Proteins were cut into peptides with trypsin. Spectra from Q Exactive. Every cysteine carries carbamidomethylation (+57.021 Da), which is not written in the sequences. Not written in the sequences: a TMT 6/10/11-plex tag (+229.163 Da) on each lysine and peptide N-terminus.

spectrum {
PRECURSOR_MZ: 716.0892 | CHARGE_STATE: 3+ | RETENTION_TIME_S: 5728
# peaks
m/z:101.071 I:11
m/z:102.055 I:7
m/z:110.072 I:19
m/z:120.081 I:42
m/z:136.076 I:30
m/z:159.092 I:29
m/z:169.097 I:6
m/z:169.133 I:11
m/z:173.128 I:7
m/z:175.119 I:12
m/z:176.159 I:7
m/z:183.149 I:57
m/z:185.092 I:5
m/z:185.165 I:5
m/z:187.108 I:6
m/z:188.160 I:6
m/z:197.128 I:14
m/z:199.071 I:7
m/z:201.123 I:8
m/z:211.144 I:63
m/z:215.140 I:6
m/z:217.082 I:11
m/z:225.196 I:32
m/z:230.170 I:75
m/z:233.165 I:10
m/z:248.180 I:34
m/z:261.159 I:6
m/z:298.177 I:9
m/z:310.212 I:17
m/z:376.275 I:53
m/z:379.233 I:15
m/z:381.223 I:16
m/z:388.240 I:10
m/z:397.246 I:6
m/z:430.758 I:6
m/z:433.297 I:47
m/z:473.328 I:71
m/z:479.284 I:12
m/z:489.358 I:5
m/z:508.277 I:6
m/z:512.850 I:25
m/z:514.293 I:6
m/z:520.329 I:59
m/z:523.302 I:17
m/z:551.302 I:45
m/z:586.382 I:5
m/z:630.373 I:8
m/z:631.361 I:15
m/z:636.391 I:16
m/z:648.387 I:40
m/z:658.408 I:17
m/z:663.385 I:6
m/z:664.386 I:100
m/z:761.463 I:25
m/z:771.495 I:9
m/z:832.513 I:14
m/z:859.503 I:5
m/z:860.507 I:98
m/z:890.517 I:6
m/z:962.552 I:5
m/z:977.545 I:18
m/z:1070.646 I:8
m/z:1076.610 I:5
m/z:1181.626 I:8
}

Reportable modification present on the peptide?
No, none to report.

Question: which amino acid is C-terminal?
The residue is lysine (K).

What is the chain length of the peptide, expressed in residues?
Its length is 16 residues.

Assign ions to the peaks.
{"101.07": "Q immonium", "102.06": "E immonium", "136.08": "Y immonium", "169.10": "int. VS-H2O", "169.13": "int. PV-CO", "183.15": "int. IP-CO", "187.11": "int. VS", "197.13": "int. PV", "199.07": "int. SE-H2O", "211.14": "int. IP", "217.08": "int. SE", "230.17": "tag ion", "310.21": "int. IPV", "376.28": "y1", "388.24": "b2", "397.25": "int. PLVS", "433.30": "y2", "520.33": "y3", "523.30": "a3", "551.30": "b3", "630.37": "y4-H2O", "631.36": "y4-NH3", "636.39": "a4", "648.39": "y4", "664.39": "b4", "832.51": "a6", "860.51": "b6", "890.52": "y6", "977.55": "y7", "1070.65": "b8", "1076.61": "y8"}

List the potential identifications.
GTYIPVPLVSELQSGK (0.99)

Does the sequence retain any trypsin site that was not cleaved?
None.

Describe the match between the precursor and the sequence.
Calc. m/z 716.0890, error +0.3 ppm.

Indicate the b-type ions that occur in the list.
b2, b3, b4, b6 and b8.